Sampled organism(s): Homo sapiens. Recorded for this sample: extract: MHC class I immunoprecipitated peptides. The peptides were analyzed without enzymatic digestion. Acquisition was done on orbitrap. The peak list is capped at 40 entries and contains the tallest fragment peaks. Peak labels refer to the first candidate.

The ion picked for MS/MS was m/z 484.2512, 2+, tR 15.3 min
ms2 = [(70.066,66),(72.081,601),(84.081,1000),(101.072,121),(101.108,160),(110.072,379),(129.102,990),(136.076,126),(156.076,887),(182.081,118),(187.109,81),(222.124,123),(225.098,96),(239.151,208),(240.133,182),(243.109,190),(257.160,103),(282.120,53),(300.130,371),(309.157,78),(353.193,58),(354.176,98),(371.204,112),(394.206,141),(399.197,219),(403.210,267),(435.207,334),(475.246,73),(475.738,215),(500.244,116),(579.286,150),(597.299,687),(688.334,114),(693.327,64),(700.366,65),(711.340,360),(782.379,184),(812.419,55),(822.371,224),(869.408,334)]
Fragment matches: y1 (156.076); y2 (243.109); y3 (300.130); y4 (399.197); y5 (500.244); y6 (597.299); y7 (711.340); b2 (257.160); b3 (371.204); b8 (812.419); y2-H2O (225.098); y3-H2O (282.120); y6-H2O (579.286); y7-H2O (693.327); y8-NH3 (822.371); b2-H2O (239.151); b2-NH3 (240.133); b3-H2O (353.193); b3-NH3 (354.176); a1 (101.108); parent-H2O++ (475.246); parent-NH3++ (475.738); P immonium (70.066); V immonium (72.081); K-NH3 immonium (84.081); Q immonium (101.072); H immonium (110.072)
Best hit: KQNPTVGSH
ID confidence: 0.99
Mods: none; Precursor mass error: -0.5 ppm; Matched intensity: 70%; Bond coverage: 7 of 8; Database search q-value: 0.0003; Protein match: Inositol hexakisphosphate and diphosphoinositol-pentakisphosphate kinase 2 (PPIP5K2, O43314); Location: 1051-1059; Taxon: Homo sapiens